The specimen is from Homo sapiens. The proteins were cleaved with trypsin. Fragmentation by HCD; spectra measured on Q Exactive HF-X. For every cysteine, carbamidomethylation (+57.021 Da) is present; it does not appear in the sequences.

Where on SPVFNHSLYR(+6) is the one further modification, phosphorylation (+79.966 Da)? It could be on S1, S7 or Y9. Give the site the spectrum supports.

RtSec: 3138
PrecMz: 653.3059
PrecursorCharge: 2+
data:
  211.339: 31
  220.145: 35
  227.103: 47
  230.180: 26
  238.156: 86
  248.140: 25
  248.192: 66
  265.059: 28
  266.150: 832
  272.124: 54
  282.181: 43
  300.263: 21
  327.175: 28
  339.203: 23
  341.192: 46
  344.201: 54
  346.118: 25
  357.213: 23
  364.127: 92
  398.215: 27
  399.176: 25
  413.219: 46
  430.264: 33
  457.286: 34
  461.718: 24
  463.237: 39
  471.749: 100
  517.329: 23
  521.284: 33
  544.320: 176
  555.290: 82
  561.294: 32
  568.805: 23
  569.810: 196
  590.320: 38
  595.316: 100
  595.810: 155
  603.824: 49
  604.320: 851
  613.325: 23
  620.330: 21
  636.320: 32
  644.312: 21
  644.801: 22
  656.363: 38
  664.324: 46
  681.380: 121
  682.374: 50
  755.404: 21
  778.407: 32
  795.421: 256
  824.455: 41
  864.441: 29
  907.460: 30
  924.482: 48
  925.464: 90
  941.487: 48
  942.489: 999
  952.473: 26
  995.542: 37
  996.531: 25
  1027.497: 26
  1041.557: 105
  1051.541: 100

Placement on S1 fits y9 2+ at 569.810, y6 at 795.421 and y7 at 942.489; placement on S7 does not. y9 2+ at 569.810, y6 at 795.421 and y7 at 942.489 will fit S1 but will not fit Y9. S(ph)PVFNHSLYR(+6), modified at S1.

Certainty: 99%
Assignments:
265.06 → b2
266.15 → b3-H3PO4
327.18 → y2-NH3
341.19 → y5 2+
344.20 → y2
346.12 → b3-H2O
364.13 → b3
398.22 → y6 2+
399.18 → FNH internal
413.22 → b4-H3PO4
457.29 → y3
463.24 → y7-NH3 2+
471.75 → y7 2+
521.28 → y8 2+
544.32 → y4
561.29 → y9-NH3 2+
569.81 → y9 2+
604.32 → parent-H3PO4 2+
644.80 → parent-NH3 2+
664.32 → b6-H3PO4
681.38 → y5
795.42 → y6
864.44 → b8-H3PO4
924.48 → y7-H2O
925.46 → y7-NH3
942.49 → y7
1027.50 → b9-H3PO4
1041.56 → y8